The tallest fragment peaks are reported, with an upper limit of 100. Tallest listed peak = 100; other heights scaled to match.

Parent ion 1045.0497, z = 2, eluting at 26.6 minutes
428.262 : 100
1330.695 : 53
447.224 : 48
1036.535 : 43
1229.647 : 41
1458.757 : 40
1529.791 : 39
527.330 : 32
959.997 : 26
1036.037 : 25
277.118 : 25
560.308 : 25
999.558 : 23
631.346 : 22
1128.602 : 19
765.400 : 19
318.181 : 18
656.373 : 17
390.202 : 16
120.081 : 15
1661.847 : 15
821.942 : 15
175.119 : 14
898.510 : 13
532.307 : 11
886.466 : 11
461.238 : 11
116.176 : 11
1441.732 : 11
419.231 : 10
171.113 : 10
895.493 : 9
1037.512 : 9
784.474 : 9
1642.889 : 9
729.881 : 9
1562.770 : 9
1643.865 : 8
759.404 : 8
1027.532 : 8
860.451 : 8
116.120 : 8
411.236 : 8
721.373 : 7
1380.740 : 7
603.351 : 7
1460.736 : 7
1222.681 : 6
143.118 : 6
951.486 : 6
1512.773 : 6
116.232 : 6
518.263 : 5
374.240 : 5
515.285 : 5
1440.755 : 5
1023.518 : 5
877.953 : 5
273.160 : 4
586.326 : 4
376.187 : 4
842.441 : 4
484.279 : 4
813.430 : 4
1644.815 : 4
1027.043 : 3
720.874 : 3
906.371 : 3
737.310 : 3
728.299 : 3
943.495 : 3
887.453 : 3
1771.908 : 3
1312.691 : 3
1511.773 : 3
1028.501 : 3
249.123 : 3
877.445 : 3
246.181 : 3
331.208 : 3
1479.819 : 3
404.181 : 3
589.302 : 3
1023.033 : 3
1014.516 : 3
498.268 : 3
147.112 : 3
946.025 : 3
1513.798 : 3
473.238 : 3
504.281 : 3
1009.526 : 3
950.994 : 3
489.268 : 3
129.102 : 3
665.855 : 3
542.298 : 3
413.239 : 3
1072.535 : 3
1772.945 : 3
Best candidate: AVFELAQTTETNKEVPGVR (99%)
Modified residues: none
Error: -0.1 ppm
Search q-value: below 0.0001
Protein match: DUF4340 domain-containing protein (Amuc_0006, B2UL64)
Protein's organism: Akkermansia muciniphila
Observed mass: 2088.085 Da
Peak labels:
mz,ion
175.119,y1
331.208,y3
428.262,y4
527.330,y5
656.373,y6
784.474,y7
898.510,y8
999.558,y9
1128.602,y10
1229.647,y11
1330.695,y12
665.855,y12 2+
1458.757,y13
729.881,y13 2+
1529.791,y14
765.400,y14 2+
1642.889,y15
821.942,y15 2+
1771.908,y16
886.466,y16 2+
959.997,y17 2+
1009.526,y18 2+
171.113,b2
318.181,b3
447.224,b4
560.308,b5
631.346,b6
759.404,b7
860.451,b8
1562.770,b14
1661.847,b15
411.236,y4-NH3
1312.691,y12-H2O
1440.755,y13-H2O
1441.732,y13-NH3
720.874,y13-H2O 2+
721.373,y13-NH3 2+
1511.773,y14-H2O
1512.773,y14-NH3
813.430,y15-NH3 2+
877.953,y16-NH3 2+
950.994,y17-H2O 2+
951.486,y17-NH3 2+
542.298,b5-H2O
842.441,b8-H2O
943.495,b9-H2O
1072.535,b10-H2O
1644.815,b15-NH3
143.118,a2
419.231,a4
603.351,a6
1036.037,parent-H2O 2+
1036.535,parent-NH3 2+
249.123,int FE-CO
277.118,int FE
376.187,int VFE
390.202,int FEL
461.238,int FELA
473.238,int ETNK
489.268,int VFEL
120.081,imm(F)

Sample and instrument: The sample was taken from Akkermansia muciniphila ATCC BAA-835. Protein cleavage by trypsin. The measurements used Orbitrap Exploris 480 as the mass spectrometer and HCD for fragmentation.